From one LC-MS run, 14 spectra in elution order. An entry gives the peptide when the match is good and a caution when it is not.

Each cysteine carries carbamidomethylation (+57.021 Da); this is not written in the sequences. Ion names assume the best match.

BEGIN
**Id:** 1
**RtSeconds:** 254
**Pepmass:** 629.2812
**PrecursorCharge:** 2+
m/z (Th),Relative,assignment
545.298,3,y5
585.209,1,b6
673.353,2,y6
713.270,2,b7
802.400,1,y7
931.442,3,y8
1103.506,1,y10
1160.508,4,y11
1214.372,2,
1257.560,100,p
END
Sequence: PGGDEEQPTATR [90%]
Modified residues: none | Elemental formula: C50H80N16O22 | Bonds covered: 6 of 11

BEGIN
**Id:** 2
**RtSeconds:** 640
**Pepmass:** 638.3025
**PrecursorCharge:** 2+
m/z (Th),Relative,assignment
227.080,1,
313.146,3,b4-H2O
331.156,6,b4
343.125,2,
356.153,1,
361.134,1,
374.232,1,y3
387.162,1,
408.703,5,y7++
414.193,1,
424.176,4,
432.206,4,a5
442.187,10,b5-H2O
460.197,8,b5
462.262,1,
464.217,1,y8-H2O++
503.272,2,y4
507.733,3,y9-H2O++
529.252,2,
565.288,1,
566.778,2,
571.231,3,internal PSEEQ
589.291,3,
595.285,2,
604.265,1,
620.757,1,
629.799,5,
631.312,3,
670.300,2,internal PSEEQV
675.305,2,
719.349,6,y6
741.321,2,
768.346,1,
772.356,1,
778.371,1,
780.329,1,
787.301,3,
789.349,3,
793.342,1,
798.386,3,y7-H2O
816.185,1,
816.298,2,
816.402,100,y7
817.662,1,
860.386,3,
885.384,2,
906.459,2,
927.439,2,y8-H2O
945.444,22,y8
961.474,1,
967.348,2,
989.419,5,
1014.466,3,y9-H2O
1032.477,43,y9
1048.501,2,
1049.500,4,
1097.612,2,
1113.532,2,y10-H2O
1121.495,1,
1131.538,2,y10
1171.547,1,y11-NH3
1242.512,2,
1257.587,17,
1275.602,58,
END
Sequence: SGVSEPSEEQVK [90%]
Modified residues: none | Elemental formula: C52H86N14O23 | Bonds covered: 7 of 11

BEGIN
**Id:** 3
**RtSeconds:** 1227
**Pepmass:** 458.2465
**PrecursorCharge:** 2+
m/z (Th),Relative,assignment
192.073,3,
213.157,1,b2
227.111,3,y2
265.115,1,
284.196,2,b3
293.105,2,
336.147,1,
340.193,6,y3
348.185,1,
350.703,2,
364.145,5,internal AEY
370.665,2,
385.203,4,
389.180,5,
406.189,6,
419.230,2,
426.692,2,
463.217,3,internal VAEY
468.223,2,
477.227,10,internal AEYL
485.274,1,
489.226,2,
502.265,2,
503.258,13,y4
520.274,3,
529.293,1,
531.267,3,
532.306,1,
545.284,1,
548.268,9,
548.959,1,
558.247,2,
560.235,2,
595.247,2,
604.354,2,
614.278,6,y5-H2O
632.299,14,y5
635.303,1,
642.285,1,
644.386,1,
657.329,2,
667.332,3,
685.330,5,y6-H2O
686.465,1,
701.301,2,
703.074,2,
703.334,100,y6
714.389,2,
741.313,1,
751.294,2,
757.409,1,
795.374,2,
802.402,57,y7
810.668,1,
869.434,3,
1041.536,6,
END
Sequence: IVAEYLAH [99%]
Modified residues: none | Elemental formula: C43H66N10O12 | Bonds covered: 6 of 7

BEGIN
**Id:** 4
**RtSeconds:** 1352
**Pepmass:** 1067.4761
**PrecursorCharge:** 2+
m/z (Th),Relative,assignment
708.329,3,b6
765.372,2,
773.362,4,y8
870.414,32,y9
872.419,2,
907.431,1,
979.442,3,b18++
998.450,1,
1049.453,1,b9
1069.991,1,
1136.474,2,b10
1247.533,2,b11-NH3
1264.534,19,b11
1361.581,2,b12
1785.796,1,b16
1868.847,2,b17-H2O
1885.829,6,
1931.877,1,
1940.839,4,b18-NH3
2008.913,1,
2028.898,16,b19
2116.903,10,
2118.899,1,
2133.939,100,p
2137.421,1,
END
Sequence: DNVEHLPDESQPPPTETAAS [90%]
Modified residues: none | Elemental formula: C89H136N24O37 | Bonds covered: 8 of 19

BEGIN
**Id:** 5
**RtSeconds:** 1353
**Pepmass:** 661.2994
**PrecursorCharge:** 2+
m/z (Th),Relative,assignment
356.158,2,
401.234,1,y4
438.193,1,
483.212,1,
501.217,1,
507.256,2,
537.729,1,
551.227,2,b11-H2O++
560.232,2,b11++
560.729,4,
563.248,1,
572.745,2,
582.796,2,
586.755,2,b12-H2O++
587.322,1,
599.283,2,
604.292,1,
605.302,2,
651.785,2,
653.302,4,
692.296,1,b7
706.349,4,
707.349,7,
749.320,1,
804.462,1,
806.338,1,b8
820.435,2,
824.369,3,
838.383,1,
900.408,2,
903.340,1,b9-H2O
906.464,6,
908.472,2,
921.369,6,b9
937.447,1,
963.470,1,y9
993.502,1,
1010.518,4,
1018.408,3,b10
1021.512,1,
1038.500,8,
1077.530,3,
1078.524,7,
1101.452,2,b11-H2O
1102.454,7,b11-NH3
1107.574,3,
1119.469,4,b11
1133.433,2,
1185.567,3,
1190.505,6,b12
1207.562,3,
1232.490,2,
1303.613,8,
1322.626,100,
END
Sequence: DGGEPHVNDPTAL [99%]
Modified residues: none | Elemental formula: C55H84N16O22 | Bonds covered: 7 of 12

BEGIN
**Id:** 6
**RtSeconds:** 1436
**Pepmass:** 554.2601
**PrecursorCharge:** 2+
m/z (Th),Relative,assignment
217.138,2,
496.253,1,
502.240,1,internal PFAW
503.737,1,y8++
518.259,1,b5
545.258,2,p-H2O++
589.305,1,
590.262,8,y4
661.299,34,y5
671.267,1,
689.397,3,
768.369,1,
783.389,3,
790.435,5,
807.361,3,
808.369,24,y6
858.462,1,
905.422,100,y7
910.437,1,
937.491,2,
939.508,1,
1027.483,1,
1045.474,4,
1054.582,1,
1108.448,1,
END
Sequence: TTPFAWNDR [99%]
Modified residues: none | Elemental formula: C50H70N14O15 | Bonds covered: 5 of 8

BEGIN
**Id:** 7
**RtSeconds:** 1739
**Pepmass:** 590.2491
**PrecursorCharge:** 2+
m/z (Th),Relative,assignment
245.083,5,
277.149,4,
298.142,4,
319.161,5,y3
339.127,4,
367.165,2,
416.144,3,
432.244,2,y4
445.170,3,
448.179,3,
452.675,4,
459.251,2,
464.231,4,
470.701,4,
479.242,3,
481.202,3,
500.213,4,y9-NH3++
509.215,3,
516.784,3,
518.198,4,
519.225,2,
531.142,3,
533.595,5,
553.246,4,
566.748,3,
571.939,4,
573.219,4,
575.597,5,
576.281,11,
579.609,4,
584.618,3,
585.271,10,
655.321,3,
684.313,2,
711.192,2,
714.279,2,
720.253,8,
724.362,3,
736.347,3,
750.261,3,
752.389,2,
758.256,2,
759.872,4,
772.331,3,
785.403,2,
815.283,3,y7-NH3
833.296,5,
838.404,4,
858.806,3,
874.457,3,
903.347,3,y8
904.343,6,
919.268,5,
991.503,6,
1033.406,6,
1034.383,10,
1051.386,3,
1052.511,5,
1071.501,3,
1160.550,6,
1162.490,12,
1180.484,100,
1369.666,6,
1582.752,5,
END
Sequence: YLAEFAIGDK + an iron(III) ion in place of three protons (+52.911 Da) (site open) [40%]

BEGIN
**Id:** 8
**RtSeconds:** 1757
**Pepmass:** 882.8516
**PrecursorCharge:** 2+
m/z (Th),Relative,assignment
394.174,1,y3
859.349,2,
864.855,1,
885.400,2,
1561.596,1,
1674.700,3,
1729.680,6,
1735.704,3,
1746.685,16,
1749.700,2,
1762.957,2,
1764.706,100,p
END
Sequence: GVFNLQSEASLGDSCK with an iron(III) ion in place of three protons (+52.911 Da); the site is not settled [40%]

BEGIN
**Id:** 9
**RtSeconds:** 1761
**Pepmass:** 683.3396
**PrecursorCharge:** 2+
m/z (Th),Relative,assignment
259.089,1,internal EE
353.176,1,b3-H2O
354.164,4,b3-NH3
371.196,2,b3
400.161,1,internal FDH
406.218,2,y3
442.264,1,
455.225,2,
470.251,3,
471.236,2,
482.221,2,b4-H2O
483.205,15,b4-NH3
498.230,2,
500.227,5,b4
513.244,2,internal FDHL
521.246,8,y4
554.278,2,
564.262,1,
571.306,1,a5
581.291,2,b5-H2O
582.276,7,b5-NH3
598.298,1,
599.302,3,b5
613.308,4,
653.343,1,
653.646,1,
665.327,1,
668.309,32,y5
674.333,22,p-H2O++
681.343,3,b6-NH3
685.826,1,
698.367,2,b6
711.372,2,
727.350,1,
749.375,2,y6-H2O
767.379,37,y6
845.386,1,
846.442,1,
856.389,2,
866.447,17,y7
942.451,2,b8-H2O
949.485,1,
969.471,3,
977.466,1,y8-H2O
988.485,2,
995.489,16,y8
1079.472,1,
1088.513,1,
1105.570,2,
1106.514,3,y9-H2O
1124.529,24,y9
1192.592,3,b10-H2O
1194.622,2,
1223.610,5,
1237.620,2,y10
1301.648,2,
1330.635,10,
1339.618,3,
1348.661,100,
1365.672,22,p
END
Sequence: QLEEVVFDHLH [99%]
Modified residues: none | Elemental formula: C62H92N16O19 | Bonds covered: 8 of 10

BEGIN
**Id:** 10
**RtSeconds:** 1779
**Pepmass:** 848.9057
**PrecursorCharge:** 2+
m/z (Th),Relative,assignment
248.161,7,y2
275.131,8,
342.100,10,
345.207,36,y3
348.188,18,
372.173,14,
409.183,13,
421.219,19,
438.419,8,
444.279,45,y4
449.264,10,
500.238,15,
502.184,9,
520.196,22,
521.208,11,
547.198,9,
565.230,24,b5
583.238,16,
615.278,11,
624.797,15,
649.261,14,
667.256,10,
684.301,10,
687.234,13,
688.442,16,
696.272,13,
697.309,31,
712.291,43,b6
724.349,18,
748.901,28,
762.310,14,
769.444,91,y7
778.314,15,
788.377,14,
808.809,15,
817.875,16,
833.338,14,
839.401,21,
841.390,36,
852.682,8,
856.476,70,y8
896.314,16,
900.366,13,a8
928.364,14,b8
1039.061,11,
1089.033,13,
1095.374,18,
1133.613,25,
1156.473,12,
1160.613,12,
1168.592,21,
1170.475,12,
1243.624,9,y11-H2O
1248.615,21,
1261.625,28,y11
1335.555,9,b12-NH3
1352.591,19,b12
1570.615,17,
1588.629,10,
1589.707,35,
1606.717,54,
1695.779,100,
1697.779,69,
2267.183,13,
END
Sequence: SSNFEFESPEVVPTK [99%]
Modified residues: none | Elemental formula: C76H113N17O27 | Bonds covered: 8 of 14

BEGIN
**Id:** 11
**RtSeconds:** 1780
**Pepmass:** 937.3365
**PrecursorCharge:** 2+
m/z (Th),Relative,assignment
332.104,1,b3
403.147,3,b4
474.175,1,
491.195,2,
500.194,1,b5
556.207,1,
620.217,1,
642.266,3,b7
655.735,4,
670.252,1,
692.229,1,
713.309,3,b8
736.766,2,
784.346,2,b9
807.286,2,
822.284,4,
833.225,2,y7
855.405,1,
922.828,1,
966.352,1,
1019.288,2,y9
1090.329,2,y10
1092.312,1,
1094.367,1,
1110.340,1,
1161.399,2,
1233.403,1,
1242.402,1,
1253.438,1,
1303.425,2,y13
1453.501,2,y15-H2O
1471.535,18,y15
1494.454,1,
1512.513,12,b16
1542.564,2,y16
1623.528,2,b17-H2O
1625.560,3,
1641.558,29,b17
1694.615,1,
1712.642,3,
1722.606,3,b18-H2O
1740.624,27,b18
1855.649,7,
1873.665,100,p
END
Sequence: SDEAPAAAAAGESAMEEVD plus an iron(III) ion in place of three protons (+52.911 Da), site not determined [90%]

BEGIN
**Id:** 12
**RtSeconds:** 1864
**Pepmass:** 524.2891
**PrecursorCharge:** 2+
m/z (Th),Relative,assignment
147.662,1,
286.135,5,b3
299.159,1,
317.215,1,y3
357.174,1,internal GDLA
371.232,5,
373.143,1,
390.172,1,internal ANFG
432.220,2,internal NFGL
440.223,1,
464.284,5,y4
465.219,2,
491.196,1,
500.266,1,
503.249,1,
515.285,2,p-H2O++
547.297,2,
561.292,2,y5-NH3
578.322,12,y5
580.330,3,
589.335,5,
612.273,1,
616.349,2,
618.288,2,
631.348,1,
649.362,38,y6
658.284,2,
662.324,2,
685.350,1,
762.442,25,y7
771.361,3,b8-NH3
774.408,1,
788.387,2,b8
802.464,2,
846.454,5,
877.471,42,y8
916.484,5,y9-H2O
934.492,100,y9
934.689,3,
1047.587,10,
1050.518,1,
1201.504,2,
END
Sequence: IGDLANFGLK [99%]
Modified residues: none | Elemental formula: C48H78N12O14 | Bonds covered: 8 of 9

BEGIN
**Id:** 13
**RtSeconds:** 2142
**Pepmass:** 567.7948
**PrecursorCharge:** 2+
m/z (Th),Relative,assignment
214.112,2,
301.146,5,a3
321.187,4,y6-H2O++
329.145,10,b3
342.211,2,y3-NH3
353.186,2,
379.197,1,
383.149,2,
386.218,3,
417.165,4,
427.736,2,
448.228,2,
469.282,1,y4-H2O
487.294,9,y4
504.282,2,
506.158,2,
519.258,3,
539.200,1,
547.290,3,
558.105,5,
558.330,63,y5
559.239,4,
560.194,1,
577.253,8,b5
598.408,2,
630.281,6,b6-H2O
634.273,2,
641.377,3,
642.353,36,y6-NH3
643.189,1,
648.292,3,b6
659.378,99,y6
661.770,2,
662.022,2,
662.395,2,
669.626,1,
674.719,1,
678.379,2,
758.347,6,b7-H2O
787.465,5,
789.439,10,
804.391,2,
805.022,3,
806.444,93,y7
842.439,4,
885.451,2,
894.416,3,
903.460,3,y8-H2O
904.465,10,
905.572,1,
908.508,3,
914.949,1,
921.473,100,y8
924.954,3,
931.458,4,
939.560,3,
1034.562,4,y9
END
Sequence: (carb)-GLDFTAQALR [85%]
Modified residues: carbamylation on the N-terminus | Elemental formula: C49H79N15O16 | Bonds covered: 6 of 9

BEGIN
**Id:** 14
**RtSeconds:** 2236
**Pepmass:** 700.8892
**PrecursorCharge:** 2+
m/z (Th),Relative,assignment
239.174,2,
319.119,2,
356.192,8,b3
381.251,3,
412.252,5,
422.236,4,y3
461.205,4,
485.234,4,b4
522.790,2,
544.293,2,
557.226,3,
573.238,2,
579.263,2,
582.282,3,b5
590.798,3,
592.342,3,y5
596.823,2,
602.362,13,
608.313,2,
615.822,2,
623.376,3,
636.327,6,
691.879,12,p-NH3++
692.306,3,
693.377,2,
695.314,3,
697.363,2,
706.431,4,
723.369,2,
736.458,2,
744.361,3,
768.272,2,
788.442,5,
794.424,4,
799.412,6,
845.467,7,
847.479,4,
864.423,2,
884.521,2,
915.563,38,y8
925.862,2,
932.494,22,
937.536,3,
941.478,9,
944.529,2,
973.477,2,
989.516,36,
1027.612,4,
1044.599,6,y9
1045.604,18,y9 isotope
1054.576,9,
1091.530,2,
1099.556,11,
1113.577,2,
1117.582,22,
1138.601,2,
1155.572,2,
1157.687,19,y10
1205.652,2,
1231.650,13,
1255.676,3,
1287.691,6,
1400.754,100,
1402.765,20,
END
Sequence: NQIEPILGIFQK picked at isotope +1 [98%]
Modified residues: none | Elemental formula: C65H106N16O18 | Bonds covered: 6 of 11

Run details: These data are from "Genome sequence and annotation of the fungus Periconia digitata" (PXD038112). This sample is of Periconia digitata origin. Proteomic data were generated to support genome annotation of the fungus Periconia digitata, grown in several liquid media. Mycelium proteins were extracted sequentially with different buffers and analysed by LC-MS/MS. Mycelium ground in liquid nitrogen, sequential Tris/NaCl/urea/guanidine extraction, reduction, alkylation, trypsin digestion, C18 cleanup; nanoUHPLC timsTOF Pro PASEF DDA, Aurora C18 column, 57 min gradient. Sample details: strain: Y3 (CNCM I-4278); material: mycelium. Enzyme: trypsin. Analysis was carried out on timsTOF Pro.